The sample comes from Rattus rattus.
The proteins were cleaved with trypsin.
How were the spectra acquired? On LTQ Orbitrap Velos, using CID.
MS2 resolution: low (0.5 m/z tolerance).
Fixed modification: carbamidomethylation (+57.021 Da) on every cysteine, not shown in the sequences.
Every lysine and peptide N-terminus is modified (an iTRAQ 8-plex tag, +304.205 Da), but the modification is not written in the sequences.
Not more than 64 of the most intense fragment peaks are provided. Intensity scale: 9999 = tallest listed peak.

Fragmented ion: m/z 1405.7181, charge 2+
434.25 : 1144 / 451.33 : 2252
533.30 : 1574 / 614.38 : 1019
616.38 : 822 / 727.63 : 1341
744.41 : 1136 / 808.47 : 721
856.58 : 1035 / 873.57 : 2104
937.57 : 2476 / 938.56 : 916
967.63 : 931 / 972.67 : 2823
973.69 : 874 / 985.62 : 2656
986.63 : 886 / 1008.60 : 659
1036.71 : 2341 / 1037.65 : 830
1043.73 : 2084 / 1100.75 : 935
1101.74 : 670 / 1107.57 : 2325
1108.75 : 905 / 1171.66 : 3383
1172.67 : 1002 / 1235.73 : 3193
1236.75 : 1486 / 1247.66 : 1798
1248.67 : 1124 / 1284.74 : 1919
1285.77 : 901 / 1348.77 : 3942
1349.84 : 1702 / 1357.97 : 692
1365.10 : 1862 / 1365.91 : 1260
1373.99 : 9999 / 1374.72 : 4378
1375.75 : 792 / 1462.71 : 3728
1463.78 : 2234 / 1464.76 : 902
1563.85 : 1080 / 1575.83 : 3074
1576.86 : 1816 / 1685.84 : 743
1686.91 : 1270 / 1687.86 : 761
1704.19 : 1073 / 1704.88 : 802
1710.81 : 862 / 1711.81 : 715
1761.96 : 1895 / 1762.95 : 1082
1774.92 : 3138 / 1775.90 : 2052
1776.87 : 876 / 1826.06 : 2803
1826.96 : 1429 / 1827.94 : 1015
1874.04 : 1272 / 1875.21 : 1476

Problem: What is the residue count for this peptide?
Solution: A total of 18 residues.

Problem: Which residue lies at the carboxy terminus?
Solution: Lysine, written K.

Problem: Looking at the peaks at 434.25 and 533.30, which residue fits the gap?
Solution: The distance between the peaks is 99.05, which fits the residue mass of valine (V), 99.07.

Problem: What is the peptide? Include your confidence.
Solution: EVM(ox)QEVAQLSQFDEELYK
How sure: very high

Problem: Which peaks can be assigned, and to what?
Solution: b1 434.25, y1 451.33, b2 533.30, y2 614.38, y3 727.63, b4 808.47, y4 856.58, b5 or y13++ 937.57, y5-H2O 967.63, y5 985.62, y5 iso1 986.63, a6 1008.60, b6 1036.71, b6 iso1 1037.65, y6 1100.75, y6 iso1 1101.74, b7 1107.57, b7 iso1 1108.75, b8 1235.73, b8 iso1 1236.75, y7 1247.66, y7 iso1 1248.67, b9 1348.77, b9 iso1 1349.84, y8 1375.75, y9 1462.71, y9 iso1 1463.78, b11 1563.85, y10 1575.83, y10 iso1 1576.86, y11-H2O 1685.84, y11-NH3 1686.91, y11-NH3 iso1 1687.86, b12 1710.81, b12 iso1 1711.81, y12 1774.92, y12 iso1 1775.90, b13 1826.06, b13 iso1 1826.96, y13 1874.04, y13 iso1 1875.21